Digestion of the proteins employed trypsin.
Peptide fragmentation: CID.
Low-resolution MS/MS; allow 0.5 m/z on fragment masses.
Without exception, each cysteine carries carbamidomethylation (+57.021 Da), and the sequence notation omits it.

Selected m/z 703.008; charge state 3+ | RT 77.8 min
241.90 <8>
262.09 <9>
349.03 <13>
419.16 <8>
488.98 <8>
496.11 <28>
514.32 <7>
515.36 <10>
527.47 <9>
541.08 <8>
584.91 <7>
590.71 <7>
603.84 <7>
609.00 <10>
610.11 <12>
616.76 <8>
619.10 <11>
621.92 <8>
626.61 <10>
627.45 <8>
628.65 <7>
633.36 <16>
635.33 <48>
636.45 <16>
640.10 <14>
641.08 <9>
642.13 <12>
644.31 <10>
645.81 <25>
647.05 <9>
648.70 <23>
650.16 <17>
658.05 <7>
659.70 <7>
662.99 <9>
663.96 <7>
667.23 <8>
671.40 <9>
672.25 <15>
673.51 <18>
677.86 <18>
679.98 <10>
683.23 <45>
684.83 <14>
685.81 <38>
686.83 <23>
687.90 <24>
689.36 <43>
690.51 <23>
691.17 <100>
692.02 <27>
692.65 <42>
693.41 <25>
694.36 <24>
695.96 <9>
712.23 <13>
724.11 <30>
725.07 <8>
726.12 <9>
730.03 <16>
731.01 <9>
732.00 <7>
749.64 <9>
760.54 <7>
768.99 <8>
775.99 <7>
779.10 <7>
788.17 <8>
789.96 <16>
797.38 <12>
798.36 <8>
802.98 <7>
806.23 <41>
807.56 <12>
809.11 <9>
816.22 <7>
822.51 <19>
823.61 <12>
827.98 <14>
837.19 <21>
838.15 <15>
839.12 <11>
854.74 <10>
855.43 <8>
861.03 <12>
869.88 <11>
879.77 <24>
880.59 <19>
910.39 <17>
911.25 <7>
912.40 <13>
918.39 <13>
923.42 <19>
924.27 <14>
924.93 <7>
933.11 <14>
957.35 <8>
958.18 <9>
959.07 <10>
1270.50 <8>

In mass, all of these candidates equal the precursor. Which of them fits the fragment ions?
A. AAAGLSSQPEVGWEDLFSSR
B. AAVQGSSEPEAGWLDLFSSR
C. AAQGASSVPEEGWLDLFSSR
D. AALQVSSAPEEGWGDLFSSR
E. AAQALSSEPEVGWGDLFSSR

Selected: B, AAVQGSSEPEAGWLDLFSSR. The b and y ions that match come to 8 for A, 17 for B, 12 for C, 9 for D and 7 for E.

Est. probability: 99%
Peak identities:
- 241.90: b3+
- 262.09: y2+
- 349.03: y3+
- 496.11: y4+
- 609.00: y5+
- 635.33: b13++
- 683.23: b14-H2O++
- 689.36: y12++
- 692.65: b14++
- 712.23: b8-H2O+
- 724.11: y6+
- 725.07: y6+ isotope
- 730.03: b8+
- 731.01: b8+ isotope
- 749.64: b15++
- 788.17: y14-H2O++
- 797.38: y14++ or b16-H2O++
- 806.23: b16++
- 809.11: b9-H2O+
- 837.19: y7+
- 879.77: b17++
- 923.42: b18++
- 1270.50: b13+